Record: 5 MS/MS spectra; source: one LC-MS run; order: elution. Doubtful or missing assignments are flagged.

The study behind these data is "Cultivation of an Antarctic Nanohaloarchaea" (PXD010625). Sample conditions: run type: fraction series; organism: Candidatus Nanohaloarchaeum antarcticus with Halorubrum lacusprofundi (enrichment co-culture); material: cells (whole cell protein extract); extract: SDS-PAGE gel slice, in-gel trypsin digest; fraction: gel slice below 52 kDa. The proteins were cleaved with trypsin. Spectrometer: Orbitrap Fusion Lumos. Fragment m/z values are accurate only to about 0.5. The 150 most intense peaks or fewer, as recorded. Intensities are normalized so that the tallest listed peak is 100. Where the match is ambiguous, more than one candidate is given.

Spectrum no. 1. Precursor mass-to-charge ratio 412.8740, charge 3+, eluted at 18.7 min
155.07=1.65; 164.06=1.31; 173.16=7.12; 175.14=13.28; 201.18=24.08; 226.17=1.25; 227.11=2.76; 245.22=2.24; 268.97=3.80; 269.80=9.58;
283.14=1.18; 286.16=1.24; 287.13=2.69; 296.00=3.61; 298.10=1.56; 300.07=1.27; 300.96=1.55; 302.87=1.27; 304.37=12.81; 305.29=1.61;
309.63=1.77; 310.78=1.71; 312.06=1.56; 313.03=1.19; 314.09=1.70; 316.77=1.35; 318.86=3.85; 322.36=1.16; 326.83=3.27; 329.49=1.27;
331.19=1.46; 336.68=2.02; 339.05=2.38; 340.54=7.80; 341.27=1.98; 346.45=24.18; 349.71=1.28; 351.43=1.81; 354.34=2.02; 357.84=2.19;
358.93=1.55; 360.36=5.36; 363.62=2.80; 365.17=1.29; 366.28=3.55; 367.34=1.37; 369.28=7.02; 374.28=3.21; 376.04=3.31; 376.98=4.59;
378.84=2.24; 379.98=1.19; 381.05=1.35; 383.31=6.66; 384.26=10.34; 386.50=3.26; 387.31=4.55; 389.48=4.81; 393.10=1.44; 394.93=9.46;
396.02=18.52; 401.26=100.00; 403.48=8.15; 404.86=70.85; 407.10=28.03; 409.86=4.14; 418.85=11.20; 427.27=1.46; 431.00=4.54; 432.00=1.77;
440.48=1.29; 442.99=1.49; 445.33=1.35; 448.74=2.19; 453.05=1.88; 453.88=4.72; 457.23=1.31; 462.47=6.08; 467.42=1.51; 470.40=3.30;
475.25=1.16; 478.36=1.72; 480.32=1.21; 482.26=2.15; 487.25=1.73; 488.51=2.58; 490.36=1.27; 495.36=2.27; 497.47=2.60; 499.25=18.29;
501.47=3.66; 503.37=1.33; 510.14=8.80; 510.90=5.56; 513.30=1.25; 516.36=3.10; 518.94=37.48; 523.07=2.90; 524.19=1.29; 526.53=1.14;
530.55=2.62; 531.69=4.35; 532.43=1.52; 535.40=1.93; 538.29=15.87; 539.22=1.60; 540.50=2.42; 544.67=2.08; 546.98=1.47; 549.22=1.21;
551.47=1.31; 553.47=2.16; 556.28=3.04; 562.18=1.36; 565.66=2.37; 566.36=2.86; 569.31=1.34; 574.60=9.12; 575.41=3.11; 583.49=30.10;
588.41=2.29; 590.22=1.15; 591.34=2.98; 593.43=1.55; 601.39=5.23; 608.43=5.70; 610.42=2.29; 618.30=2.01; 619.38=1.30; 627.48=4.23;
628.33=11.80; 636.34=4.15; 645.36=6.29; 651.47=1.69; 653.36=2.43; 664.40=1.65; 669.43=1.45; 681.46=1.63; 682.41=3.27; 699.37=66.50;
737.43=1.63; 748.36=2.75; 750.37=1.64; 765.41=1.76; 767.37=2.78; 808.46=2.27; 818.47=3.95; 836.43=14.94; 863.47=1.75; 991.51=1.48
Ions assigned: y1 = 175.14 | y6 = 699.37 | y7 = 836.43 | y7²⁺ = 418.85 | b3 = 401.26 | b3²⁺ = 201.18 | b4 = 538.29 | b4²⁺ = 269.80 | b6²⁺ = 346.45 | b2-H2O = 227.11 | b3-NH3 = 384.26 | precursor-H2O³⁺ = 407.10 | b4 13C = 539.22
ID: [Acetyl]-MARHGPPWSR [very low, 35%]; else other [medium, 65%]

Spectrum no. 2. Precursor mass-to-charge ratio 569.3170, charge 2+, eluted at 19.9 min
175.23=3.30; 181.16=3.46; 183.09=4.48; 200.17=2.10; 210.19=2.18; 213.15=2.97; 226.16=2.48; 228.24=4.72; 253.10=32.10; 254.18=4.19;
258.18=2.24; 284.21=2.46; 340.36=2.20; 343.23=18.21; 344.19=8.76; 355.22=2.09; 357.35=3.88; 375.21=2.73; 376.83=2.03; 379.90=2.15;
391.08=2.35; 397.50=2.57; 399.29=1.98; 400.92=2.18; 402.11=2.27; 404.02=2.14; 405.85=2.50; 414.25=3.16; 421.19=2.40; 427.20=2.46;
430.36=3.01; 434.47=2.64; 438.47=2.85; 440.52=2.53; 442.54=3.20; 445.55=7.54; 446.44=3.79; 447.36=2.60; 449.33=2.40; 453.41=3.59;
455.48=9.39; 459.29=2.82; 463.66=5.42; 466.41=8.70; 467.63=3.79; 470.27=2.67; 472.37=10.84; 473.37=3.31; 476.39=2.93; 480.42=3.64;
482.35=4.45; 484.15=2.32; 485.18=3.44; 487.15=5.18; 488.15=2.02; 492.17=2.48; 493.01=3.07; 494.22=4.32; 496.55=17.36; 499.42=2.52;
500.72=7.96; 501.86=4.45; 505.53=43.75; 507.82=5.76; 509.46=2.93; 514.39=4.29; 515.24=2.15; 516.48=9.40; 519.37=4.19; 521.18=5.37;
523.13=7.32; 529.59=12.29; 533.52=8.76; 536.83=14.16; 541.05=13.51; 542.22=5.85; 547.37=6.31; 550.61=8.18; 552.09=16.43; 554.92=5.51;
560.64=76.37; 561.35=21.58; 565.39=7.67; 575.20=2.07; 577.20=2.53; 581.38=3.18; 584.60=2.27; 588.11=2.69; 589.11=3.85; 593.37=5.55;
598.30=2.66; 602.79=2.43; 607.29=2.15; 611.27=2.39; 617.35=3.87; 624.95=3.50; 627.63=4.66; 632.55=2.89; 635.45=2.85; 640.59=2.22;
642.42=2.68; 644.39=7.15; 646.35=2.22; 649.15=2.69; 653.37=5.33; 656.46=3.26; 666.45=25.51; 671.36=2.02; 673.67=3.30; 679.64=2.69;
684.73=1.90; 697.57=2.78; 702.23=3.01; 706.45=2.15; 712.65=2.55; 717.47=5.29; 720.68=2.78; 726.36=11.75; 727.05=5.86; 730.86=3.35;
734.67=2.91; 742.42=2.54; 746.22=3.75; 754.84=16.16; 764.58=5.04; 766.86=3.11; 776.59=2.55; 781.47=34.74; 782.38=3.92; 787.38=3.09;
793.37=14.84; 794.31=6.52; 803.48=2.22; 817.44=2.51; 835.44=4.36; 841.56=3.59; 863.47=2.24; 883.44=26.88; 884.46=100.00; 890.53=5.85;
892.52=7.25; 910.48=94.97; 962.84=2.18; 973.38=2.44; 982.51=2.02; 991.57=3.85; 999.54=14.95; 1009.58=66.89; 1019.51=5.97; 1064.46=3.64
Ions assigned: y3 = 466.41 | y4 = 565.39 | y5 = 666.45 | y6 = 781.47 | y7 = 910.48 | y8 = 1009.58 | y8²⁺ = 505.53 | b2 = 228.24 | b3 = 357.35 | b4 = 472.37 | b7 = 835.44 | y3-NH3 = 449.33 | y7-H2O = 892.52 | b2-H2O = 210.19 | b7-H2O = 817.44 | b8²⁺ or y8-H2O²⁺ = 496.55 | precursor-H2O²⁺ = 560.64 | b4 13C = 473.37 | y6 13C = 782.38
ID: KVEDTVYRK [high, 99%]
Modified residues: none
Theoretical neutral mass: 1136.6190 Da
Intensity explained: 36%
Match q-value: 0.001

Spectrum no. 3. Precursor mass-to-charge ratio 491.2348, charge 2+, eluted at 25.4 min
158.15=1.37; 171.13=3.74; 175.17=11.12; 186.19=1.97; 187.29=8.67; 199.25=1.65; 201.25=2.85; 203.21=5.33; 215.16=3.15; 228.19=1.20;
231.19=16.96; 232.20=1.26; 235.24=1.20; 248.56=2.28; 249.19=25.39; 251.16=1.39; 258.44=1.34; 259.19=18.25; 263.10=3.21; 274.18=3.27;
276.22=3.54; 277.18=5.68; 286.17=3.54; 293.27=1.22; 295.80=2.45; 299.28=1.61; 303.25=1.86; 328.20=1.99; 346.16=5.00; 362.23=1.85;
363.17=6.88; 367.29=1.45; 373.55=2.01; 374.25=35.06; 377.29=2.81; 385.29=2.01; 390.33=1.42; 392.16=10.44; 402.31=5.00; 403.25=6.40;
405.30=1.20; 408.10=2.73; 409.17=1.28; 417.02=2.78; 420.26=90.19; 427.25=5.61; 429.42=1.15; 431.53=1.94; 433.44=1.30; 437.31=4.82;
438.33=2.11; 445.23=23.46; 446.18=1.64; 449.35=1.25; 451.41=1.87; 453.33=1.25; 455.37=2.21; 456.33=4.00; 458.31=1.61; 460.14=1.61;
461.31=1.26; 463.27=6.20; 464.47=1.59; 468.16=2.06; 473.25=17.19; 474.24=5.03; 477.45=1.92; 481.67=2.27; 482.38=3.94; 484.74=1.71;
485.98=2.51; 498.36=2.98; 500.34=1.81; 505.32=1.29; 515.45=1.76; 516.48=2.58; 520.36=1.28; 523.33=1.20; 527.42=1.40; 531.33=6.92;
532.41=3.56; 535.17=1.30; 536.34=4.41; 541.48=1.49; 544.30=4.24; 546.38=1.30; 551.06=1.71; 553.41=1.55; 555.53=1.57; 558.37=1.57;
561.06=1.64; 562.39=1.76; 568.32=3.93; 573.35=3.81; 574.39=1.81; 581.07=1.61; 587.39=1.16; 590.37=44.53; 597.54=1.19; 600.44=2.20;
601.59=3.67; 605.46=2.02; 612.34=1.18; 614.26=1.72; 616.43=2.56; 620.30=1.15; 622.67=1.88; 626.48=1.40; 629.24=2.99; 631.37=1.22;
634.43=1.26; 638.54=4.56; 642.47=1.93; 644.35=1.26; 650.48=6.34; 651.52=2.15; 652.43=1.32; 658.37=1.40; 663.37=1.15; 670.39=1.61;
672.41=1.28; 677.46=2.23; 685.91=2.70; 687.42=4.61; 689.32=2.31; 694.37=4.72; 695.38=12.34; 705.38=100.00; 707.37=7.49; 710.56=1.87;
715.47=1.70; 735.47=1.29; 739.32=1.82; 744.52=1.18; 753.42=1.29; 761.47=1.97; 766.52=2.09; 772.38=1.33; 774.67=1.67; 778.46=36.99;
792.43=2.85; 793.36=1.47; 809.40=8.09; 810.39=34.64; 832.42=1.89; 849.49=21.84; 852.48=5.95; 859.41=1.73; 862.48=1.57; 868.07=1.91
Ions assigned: y1 = 175.17 | y2 = 276.22 | y3 = 363.17 | y4 = 420.26 | y6 = 590.37 | y7 = 705.38 | y8 = 852.48 | b2 = 277.18 | b3 = 392.16 | y4-H2O = 402.31 | y4-NH3 = 403.25 | y6-NH3 = 573.35 | y7-H2O = 687.42 | b3-H2O = 374.25 | b5-H2O = 544.30 | a2 = 249.19 | a4 = 463.27 | b2-H2O or y2-NH3 = 259.19 | b4-H2O or y5-H2O = 473.25 | y6-NH3 13C = 574.39
ID: EFDVAGSTR [fairly high, 95%]
Modified residues: none
Theoretical neutral mass: 980.4563 Da
Intensity explained: 48%
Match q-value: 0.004

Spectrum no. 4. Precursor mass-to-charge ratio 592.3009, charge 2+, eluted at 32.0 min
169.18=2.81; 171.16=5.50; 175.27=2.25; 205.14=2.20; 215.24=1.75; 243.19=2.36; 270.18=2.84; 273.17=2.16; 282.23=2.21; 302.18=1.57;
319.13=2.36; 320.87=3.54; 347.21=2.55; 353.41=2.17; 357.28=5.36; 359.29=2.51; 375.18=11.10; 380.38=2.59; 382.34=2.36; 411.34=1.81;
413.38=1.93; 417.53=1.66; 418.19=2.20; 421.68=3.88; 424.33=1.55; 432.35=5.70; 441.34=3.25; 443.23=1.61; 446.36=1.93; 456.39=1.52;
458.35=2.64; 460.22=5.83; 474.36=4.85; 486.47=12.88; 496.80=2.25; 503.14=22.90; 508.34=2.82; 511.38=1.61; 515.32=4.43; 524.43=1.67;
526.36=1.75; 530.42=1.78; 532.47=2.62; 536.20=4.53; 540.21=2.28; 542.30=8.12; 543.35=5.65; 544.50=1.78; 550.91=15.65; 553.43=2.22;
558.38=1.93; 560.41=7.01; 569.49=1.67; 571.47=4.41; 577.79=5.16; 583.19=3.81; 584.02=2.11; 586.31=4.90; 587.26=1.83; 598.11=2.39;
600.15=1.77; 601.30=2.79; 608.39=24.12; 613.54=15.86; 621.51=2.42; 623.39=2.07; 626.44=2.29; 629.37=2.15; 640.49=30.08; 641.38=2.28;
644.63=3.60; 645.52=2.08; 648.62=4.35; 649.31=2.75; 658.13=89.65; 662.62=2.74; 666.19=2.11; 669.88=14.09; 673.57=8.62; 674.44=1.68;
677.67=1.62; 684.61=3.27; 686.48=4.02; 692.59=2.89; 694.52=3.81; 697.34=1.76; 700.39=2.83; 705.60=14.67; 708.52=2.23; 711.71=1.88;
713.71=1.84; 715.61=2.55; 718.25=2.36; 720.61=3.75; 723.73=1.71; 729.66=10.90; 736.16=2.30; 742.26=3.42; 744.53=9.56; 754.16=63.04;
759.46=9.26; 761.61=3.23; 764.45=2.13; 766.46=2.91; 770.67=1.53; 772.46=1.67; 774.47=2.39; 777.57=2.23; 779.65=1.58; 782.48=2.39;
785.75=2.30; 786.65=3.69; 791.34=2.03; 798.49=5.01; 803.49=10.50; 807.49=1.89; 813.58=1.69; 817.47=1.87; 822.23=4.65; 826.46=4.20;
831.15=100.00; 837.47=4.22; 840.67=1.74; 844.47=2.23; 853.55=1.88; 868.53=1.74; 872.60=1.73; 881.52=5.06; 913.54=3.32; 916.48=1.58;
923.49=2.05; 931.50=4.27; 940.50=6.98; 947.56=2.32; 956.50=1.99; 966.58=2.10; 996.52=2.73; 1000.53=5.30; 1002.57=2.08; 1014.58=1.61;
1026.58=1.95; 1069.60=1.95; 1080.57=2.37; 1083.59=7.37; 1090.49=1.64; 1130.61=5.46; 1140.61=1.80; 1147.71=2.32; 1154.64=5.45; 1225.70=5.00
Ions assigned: no ion series assigned
ID: unknown

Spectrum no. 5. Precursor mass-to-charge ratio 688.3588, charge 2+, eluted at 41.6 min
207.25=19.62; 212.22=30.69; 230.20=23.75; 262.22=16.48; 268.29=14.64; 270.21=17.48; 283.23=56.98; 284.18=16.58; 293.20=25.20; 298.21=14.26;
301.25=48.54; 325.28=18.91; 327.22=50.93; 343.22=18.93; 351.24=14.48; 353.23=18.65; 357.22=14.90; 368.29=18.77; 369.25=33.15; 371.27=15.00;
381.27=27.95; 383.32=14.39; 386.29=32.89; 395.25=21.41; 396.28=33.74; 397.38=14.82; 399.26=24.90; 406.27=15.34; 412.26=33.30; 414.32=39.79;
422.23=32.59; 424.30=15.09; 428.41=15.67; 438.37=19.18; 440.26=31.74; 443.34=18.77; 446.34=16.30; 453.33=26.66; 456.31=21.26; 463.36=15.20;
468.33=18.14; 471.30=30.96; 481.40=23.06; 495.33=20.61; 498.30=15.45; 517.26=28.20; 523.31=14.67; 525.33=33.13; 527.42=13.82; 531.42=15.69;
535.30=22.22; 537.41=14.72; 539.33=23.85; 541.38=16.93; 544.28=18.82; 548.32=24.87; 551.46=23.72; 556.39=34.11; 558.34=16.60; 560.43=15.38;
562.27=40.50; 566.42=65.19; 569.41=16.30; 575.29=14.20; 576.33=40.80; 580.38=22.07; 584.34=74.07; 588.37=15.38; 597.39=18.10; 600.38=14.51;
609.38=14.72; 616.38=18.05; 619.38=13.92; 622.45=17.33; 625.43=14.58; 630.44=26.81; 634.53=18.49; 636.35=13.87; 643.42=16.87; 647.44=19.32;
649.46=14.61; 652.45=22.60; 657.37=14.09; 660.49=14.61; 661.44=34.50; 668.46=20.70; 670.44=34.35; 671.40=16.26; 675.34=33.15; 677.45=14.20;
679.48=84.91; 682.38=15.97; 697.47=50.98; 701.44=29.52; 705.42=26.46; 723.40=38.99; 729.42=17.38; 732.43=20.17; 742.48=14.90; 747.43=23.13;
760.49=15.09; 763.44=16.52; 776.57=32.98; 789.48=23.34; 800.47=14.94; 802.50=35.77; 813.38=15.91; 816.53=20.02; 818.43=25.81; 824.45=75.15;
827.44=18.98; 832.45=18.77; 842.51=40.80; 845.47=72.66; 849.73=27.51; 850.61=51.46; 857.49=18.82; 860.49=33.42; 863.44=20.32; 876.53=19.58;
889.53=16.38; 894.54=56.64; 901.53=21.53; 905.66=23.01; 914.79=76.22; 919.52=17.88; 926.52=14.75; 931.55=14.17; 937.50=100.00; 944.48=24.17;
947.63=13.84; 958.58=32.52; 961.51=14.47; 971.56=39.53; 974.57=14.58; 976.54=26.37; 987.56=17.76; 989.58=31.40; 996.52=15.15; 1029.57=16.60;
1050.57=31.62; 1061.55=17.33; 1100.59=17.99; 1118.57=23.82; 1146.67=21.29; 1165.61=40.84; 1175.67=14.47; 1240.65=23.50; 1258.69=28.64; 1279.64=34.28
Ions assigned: no ion series assigned
ID: unidentified